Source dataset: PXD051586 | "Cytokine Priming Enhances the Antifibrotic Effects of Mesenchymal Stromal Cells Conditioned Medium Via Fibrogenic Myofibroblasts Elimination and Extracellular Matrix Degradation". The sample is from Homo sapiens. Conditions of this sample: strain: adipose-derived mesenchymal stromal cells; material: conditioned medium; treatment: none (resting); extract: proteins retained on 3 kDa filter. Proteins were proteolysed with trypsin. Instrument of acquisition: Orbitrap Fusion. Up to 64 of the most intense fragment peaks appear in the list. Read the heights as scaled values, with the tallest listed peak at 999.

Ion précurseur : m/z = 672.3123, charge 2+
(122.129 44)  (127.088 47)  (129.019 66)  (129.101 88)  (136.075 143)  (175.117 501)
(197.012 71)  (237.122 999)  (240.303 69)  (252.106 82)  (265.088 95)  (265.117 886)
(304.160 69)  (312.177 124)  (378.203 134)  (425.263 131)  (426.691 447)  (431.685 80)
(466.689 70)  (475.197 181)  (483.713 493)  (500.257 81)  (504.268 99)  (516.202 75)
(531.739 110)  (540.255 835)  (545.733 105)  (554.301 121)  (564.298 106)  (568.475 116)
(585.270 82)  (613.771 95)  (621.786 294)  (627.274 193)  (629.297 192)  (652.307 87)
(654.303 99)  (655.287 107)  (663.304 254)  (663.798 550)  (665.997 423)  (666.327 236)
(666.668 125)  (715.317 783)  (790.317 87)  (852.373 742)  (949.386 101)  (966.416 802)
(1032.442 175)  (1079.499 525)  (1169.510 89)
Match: TYLNHC(cm)ELHR
Probability: 0.99
Close rivals: n/a
Modifications: carboxymethylation on C6; Calculated monoisotopic mass: 1342.6088 Da; Intensity explained: 78%; Bonds covered: 9 of 9; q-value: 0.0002; Protein match: Follistatin-related protein 1 (FSTL1, Q12841); Residues: 72-81; Species: Homo sapiens; Order taken from the database: none
Matched peaks:
(122.129 44) [?]  (127.088 47) [?]  (129.019 66) [?]  (129.101 88) [?]  (136.075 143) [imm(Y)]  (175.117 501) [y1]
(197.012 71) [?]  (237.122 999) [a2]  (240.303 69) [?]  (252.106 82) [internal-NH]  (265.088 95) [?]  (265.117 886) [b2]
(304.160 69) [?]  (312.177 124) [y2]  (378.203 134) [b3]  (425.263 131) [y3]  (426.691 447) [y6(2+)]  (431.685 80) [?]
(466.689 70) [?]  (475.197 181) [y7-NH3(2+)]  (483.713 493) [y7(2+)]  (500.257 81) [?]  (504.268 99) [?]  (516.202 75) [?]
(531.739 110) [y8-NH3(2+)]  (540.255 835) [y8(2+)]  (545.733 105) [?]  (554.301 121) [y4]  (564.298 106) [?]  (568.475 116) [?]
(585.270 82) [?]  (613.771 95) [?]  (621.786 294) [y9(2+)]  (627.274 193) [?]  (629.297 192) [b5]  (652.307 87) [?]
(654.303 99) [?]  (655.287 107) [?]  (663.304 254) [precursor-H2O(2+)]  (663.798 550) [precursor-NH3(2+)]  (665.997 423) [?]  (666.327 236) [?]
(666.668 125) [?]  (715.317 783) [y5]  (790.317 87) [b6]  (852.373 742) [y6]  (949.386 101) [y7-NH3]  (966.416 802) [y7]
(1032.442 175) [b8]  (1079.499 525) [y8]  (1169.510 89) [b9]